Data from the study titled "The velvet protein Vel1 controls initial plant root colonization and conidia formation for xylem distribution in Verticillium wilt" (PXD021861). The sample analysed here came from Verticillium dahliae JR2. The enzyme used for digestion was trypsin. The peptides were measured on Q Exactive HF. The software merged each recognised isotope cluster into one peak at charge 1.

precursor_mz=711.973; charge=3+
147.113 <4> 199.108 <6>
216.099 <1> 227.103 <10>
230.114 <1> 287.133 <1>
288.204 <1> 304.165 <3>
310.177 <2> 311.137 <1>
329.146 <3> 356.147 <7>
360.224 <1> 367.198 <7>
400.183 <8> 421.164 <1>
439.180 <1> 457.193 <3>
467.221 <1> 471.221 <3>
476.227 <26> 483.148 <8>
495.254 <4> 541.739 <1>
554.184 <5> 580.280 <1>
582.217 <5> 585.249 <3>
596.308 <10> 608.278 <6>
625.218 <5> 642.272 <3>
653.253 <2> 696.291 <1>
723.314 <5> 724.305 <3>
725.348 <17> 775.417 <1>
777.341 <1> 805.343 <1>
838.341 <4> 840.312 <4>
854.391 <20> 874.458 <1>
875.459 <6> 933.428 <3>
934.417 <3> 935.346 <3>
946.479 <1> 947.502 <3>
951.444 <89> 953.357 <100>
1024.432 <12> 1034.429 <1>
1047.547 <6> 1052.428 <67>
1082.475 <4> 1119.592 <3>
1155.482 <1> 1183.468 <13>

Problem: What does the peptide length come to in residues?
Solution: The peptide is 19 residues long.

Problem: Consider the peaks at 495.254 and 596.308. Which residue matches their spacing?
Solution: The gap equals 101.054 and corresponds to threonine (T), which has a residue mass of 101.048.

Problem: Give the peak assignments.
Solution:
* 147.113 = y1
* 310.177 = y2
* 367.198 = y3
* 495.254 = y4
* 596.308 = y5
* 725.348 = y6
* 854.391 = y7
* 951.444 = y8
* 476.227 = y8^2
* 1082.475 = y9
* 329.146 = b3
* 400.183 = b4
* 471.221 = b5
* 608.278 = b6
* 838.341 = b8
* 953.357 = b9
* 1052.428 = b10
* 1183.468 = b11
* 933.428 = y8-H2O
* 934.417 = y8-NH3
* 467.221 = y8-H2O^2
* 311.137 = b3-H2O
* 935.346 = b9-H2O
* 1024.432 = a10
* 1155.482 = a11
* 199.108 = internal PE-CO
* 216.099 = internal SQ
* 227.103 = internal PE
* 230.114 = internal TQ
* 287.133 = internal SQA
* 356.147 = internal PEE
* 457.193 = internal PEET
* 483.148 = internal HDDD
* 585.249 = internal PEETQ
* 642.272 = internal PEETQG

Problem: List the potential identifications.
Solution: [Acetyl]-ASQAAHDDDVMPEETQGYK
Confidence: high

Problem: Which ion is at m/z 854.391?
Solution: The m/z 854.391 peak is y7, meaning the last 7 residues (EETQGYK), charge 1+.

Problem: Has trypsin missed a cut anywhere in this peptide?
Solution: There are none.